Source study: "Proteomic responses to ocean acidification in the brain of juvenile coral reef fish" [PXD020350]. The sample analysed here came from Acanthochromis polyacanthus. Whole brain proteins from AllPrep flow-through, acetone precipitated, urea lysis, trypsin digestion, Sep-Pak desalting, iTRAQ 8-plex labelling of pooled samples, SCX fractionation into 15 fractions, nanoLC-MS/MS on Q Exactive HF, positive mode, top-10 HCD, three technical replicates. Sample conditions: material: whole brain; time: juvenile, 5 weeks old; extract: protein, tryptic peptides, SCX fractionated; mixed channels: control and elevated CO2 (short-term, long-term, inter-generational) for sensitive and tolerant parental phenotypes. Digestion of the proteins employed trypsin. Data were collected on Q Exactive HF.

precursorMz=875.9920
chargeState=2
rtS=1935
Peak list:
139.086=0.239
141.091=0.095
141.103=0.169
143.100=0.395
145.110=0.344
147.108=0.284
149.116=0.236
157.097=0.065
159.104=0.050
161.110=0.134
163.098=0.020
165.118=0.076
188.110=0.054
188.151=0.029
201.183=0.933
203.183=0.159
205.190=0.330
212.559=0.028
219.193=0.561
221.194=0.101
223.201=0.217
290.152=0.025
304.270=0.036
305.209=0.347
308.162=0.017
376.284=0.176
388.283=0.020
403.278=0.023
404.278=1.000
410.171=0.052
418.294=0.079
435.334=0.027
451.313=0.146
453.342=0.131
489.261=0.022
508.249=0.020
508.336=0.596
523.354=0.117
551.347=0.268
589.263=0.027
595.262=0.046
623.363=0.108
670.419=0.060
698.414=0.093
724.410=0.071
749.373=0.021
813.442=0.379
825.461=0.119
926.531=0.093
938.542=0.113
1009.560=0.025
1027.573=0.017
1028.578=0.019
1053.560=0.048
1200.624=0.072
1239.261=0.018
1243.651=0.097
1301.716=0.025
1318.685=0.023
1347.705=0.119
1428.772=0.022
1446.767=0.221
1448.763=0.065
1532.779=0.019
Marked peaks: 451.313 -> y1 +K[iTRAQ8plex], 508.336 -> y2 +G, 623.363 -> y3 +D, 724.410 -> y4 +T, 825.461 -> y5 +T, 938.542 -> y6 +I, 1053.560 -> y7 +D, 1200.624 -> y8 +F, 1347.705 -> y9 +F, 404.278 -> b1 +[iTRAQ8plex]-V, 551.347 -> b2 +F, 698.414 -> b3 +F, 813.442 -> b4 +D, 926.531 -> b5 +I, 1027.573 -> b6 +T, 1243.651 -> b8 +TD, 1009.560 -> b6-H2O, 376.284 -> a1, 523.354 -> a2, 670.419 -> a3, 410.171 -> int. FFD, 305.209 -> cleaved tag, 1028.578 -> b6 M+1
Candidate peptides: {"[iTRAQ8plex]-VFFDITTDGK[iTRAQ8plex]": "99%"}
Formula: C67[13C]14H127N17[15N]2O23 | Theoretical neutral mass: 1749.9763 Da | Mass error: -3.9 ppm | Share of listed intensity explained: 43% | Cleavages seen: 9 of 9 | Protein: Peptidyl-prolyl cis-trans isomerase (A0A3Q1FRH5) | Position in protein: 6-15 | Precursor neutral mass: 1749.969 Da | Order not shown by the fragments: none